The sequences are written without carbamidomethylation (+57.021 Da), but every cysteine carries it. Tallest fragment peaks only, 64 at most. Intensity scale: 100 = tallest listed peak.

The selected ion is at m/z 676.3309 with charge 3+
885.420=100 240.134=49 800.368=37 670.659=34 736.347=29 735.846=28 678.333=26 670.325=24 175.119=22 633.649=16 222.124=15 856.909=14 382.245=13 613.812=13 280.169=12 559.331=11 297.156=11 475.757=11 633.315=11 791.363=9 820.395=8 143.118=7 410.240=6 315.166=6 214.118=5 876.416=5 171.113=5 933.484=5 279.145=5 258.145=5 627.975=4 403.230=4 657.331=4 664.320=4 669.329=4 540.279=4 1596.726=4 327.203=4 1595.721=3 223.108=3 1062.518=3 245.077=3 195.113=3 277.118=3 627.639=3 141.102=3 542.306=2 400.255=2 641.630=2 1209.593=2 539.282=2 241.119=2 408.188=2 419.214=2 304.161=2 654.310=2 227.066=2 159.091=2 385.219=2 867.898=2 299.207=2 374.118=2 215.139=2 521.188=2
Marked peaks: 143.12 [int. GL-CO] | 171.11 [int. GL] | 175.12 [y1] | 227.07 [int. ED-H2O] | 240.13 [b2-H2O] | 241.12 [b2-NH3] | 245.08 [int. ED] | 258.15 [b2] | 277.12 [int. EF] | 280.17 [y4 2+] | 297.16 [b3-H2O] | 299.21 [int. KGL] | 304.16 [y2] | 315.17 [b3] | 374.12 [int. EDE] | 385.22 [y3-H2O] | 403.23 [y3] | 410.24 [b4-H2O] | 419.21 [y6 2+] | 475.76 [y7 2+] | 521.19 [int. EDEF] | 539.28 [b5-H2O] | 540.28 [y8 2+] | 542.31 [y4-NH3] | 559.33 [y4] | 613.81 [y9 2+] | 633.32 [y15 3+] | 633.65 [y15 3+ isotope] | 654.31 [b6-H2O] | 657.33 [y5-NH3] | 669.33 [y10-H2O 2+] | 670.33 [prec-H2O 3+] | 670.66 [prec-NH3 3+] | 678.33 [y10 2+] | 735.85 [y11 2+] | 736.35 [y11 2+ isotope] | 791.36 [y12-H2O 2+] | 800.37 [y12 2+] | 820.40 [y6-NH3] | 856.91 [y13 2+] | 876.42 [y14-H2O 2+] | 885.42 [y14 2+] | 933.48 [y7-NH3] | 1062.52 [y8-NH3] | 1209.59 [y9-NH3]
ID: EKGLEDEFELYDRVER
Match confidence: high
Modified residues: none | Elemental formula: C88H135N23O32 | Calculated mass: 2025.9643 Da | Precursor error: +3.2 ppm | Explained intensity: 87% | Bonds covered: 14 of 15 | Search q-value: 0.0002 | Protein: Citrate synthase (Cthe_3027, A3DJU4) | Protein positions: 356-371 | Order taken from the database: Y11-D12

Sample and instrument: Recorded for this sample: organism: SEM1b microbial consortium (Ruminiclostridium thermocellum, Coprothermobacter proteolyticus, Methanothermobacter thermautotrophicus and others); material: cells from culture; medium: spruce cellulose medium; time: 23 h. Digestion of the proteins employed trypsin. The fragmentation method was HCD, and the measurements were made on Q Exactive.